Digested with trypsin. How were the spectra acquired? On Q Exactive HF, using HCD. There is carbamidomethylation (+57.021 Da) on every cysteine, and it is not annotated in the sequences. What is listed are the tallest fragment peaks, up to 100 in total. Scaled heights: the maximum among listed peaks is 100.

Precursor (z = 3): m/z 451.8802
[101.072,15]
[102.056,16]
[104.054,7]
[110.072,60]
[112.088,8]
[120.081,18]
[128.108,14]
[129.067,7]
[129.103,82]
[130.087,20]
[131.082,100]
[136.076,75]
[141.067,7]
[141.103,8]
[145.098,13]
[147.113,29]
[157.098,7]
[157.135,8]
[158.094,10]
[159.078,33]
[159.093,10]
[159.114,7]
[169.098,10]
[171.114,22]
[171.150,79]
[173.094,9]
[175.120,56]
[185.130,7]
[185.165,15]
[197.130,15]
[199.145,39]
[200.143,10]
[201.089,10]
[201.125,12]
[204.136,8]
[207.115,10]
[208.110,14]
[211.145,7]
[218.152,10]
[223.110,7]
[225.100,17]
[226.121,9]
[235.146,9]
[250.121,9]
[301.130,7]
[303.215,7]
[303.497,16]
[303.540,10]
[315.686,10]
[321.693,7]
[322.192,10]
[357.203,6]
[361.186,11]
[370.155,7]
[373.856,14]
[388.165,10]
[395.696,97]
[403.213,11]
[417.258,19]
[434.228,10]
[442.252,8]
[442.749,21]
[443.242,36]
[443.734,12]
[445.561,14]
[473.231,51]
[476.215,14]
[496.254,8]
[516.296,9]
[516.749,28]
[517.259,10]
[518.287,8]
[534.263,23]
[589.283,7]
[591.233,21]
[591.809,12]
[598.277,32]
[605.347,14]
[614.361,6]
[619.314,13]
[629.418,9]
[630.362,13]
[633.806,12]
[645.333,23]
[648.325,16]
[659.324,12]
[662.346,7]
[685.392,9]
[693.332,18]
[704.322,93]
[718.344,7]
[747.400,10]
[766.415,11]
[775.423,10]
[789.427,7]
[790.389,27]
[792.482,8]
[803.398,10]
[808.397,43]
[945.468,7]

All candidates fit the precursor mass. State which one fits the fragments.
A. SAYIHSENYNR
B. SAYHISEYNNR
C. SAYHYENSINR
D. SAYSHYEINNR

Result: D, SAYSHYEINNR.

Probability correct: 99%
Marked peaks: imm(E) (102.056), imm(H) (110.072), imm(R-NH3) (112.088), a2 (131.082), imm(Y) (136.076), b2-H2O (141.067), y1-NH3 (158.094), b2 (159.078), y1 (175.120), int(YSH-H2O) (370.155), int(YSH) (388.165), y6-H2O++ (395.696), y7++ (473.231), b8++ (476.215), y4 (516.296), y8++ (516.749), y9-H2O++ (589.283), y9++ (598.277), y10++ (633.806), y5 (645.333), y6-H2O (790.389), y6 (808.397), y7 (945.468)